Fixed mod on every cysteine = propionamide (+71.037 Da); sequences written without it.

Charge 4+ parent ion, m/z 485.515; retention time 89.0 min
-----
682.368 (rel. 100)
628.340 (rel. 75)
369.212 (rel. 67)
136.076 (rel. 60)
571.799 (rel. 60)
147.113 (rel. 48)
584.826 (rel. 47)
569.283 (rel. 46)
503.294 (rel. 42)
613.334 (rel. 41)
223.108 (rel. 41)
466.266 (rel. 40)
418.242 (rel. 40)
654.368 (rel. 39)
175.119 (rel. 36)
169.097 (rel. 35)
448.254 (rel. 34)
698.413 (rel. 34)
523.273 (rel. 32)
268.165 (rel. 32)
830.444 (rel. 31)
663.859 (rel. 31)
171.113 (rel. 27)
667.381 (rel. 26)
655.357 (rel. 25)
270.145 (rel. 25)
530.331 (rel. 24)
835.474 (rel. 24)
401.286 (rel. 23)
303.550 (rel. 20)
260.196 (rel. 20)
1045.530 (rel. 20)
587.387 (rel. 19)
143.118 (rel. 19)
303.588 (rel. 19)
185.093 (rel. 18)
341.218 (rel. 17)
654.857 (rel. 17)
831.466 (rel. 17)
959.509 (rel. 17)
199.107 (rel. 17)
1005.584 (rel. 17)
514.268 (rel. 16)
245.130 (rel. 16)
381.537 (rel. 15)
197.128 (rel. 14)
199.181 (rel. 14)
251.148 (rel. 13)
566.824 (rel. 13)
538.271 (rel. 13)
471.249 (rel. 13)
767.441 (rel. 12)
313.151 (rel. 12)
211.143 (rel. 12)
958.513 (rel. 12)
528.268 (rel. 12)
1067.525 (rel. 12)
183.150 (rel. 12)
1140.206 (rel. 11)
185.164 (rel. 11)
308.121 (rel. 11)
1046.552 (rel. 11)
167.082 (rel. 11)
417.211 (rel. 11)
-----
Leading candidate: TPAVPFASYGLHHTSLLK (confidence 99%)
Monoisotopic mass: 1938.0363 Da | Cleavages seen: 12 of 17 | Protein's organism: Bos taurus | Observed mass: 1938.031 Da
Fragment matches: 147.113 is y1 | 260.196 is y2 | 698.413 is y6 | 835.474 is y7 | 418.242 is y7++ | 1005.584 is y9 | 503.294 is y9++ | 584.826 is y10++ | 628.340 is y11++ | 663.859 is y12++ | 199.107 is b2 | 270.145 is b3 | 369.212 is b4 | 466.266 is b5 | 613.334 is b6 | 654.857 is y12-H2O++ | 448.254 is b5-H2O | 171.113 is a2 | 341.218 is a4 | 169.097 is PA internal | 197.128 is VP internal | 245.130 is PF internal | 251.148 is LH internal | 268.165 is PAV internal | 308.121 is SYG internal | 136.076 is imm. Y | 655.357 is y12-H2O++ isotope

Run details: The specimen is from Bos taurus. Sample conditions: strain: German Holstein; material: kidney cortex and medulla; medium: total mixed ration, 15% crude protein. Peptides were produced with trypsin as the protease. Instrument: Q Exactive HF.